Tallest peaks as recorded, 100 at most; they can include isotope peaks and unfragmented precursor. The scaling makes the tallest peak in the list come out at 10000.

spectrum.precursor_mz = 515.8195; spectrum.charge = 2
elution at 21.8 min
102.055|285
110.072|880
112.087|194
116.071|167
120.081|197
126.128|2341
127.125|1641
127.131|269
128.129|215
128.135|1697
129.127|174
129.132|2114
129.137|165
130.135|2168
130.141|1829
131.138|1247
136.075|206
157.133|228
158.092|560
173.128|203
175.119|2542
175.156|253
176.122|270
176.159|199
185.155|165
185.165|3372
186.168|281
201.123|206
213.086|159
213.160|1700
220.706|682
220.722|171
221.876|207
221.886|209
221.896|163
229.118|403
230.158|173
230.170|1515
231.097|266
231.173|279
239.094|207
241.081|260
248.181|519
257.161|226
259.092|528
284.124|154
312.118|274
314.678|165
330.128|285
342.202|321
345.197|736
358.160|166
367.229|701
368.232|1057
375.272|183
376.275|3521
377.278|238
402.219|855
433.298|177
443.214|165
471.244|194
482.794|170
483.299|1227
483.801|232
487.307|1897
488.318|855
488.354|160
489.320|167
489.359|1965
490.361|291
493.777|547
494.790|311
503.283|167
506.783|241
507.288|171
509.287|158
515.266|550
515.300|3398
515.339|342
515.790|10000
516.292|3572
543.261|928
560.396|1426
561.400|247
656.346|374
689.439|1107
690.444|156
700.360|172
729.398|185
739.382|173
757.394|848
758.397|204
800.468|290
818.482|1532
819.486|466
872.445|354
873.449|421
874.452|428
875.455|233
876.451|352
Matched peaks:
m/z 102.055: imm(E)
m/z 126.128: reporter ion
m/z 127.125: reporter ion
m/z 127.131: reporter ion
m/z 128.129: reporter ion
m/z 128.135: reporter ion
m/z 129.127: reporter ion
m/z 129.132: reporter ion
m/z 129.137: reporter ion
m/z 130.135: reporter ion
m/z 130.141: reporter ion
m/z 131.138: reporter ion
m/z 185.165: a2
m/z 186.168: a2 13C
m/z 213.160: b2
m/z 230.170: cleaved tag
m/z 231.173: cleaved tag 13C
m/z 312.118: int. EEA-H2O
m/z 330.128: int. EEA
m/z 342.202: b3
m/z 358.160: int. VEE
m/z 376.275: y1
m/z 377.278: y1 13C
m/z 443.214: int. EEAL
m/z 471.244: b4
m/z 489.359: y2
m/z 490.361: y2 13C
m/z 560.396: y3
m/z 561.400: y3 13C
m/z 689.439: y4
m/z 690.444: y4 13C
m/z 800.468: y5-H2O
m/z 818.482: y5
m/z 819.486: y5 13C
Suggested sequence: LVEEALK[TMT6plex]
Conf.: near certain, 98%
PTMs: a TMT 6/10/11-plex tag on K7; Chemical formula: C44[13C]4H84N9[15N]O14; Theoretical neutral mass: 1029.6273 Da; Error: -2.8 ppm; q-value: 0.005

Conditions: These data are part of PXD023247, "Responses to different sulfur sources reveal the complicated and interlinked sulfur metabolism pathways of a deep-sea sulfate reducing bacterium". Organism: Oceanidesulfovibrio marinus. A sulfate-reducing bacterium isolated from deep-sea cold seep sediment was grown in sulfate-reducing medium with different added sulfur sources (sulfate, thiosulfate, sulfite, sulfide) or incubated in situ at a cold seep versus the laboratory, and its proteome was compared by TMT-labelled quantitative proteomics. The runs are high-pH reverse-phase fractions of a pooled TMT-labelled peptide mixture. Conditions of this sample: run type: fraction series; strain: CS1; material: cells. The protease here was trypsin. MS/MS on Q Exactive Plus, fragmentation by HCD.